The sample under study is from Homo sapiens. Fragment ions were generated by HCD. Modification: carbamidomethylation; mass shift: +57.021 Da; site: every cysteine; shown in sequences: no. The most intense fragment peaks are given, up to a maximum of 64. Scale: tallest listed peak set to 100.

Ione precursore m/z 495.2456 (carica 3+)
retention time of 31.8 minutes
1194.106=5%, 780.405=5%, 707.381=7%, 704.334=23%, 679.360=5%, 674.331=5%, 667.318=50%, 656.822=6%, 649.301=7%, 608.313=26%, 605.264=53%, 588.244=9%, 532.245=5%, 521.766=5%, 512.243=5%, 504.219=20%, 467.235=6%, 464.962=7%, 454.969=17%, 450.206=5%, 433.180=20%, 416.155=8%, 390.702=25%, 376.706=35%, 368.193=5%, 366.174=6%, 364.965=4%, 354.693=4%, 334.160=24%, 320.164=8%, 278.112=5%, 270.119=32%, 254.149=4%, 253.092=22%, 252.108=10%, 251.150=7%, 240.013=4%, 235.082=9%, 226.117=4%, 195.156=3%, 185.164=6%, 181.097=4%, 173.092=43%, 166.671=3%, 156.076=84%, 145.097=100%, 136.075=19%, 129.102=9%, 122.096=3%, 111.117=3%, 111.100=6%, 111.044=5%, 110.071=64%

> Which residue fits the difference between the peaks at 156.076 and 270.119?
Here the gap is 114.043, a match for asparagine (N) with its residue mass of 114.043.

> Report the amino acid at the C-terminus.
The residue is histidine (H).

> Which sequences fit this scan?
TANKDHLVTAYNH - near certain, 99%

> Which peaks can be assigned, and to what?
ion	m/z
Imm-H	110.071
Imm-Y	136.075
a2	145.097
y1	156.076
b2	173.092
HL internal	251.150
y2-18	252.108
y2-17	253.092
y2	270.119
YN internal	278.112
b6(2+)	334.160
DHL internal	366.174
b7(2+)	390.702
y3-17	416.155
y3	433.180
y4	504.219
b5-18	512.243
y5-17	588.244
y5	605.264
b6-18	649.301
b6	667.318
y6	704.334

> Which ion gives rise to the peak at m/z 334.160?
The peak at m/z 334.160 is the ion b6(2+), which here means the first 6 residues (TANKDH), charge 2+.

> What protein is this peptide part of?
Peptidyl-prolyl cis-trans isomerase FKBP3 (FKBP3, Q00688), residues 53 to 65.

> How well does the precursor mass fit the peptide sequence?
A theoretical m/z of 495.2478 puts the error at -4.4 ppm.